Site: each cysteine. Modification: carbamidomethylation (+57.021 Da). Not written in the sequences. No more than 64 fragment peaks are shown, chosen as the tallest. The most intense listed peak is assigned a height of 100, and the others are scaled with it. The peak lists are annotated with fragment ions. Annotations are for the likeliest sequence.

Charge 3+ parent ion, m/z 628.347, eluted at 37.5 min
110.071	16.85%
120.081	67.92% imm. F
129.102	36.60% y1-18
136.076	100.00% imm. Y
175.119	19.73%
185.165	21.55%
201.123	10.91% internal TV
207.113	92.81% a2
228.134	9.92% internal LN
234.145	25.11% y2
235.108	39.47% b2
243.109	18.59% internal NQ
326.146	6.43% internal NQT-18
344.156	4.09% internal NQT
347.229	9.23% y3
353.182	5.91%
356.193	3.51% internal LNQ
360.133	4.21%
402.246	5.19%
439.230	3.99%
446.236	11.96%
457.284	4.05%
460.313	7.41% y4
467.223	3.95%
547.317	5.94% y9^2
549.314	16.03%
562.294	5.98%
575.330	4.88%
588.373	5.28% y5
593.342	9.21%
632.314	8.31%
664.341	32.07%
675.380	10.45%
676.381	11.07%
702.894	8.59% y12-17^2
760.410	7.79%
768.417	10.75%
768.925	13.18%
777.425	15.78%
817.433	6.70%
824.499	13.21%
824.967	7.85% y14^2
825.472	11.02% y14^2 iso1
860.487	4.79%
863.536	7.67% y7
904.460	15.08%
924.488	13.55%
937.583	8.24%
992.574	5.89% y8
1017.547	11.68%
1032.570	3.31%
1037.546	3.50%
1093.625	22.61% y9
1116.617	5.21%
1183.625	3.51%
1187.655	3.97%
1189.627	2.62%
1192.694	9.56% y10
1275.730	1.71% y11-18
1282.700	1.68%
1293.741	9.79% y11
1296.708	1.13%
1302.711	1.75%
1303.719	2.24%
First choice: AYLNQTVTEFKQLISK [99%]
Calculated monoisotopic mass: 1882.0200 Da; Explained intensity: 60%; Bond coverage: 10 of 15; Taxon: Homo sapiens; Neutral mass: 1882.019 Da; Order not shown by the fragments: A1-Y2, L3-Q5, F10-K11, S15-K16

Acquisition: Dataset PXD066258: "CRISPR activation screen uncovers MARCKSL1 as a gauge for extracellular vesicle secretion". The sample originates from Homo sapiens. TurboID streptavidin pull-down gel bands; reduction, alkylation, in-gel trypsin digestion. Digestion was done with trypsin. These are HCD spectra.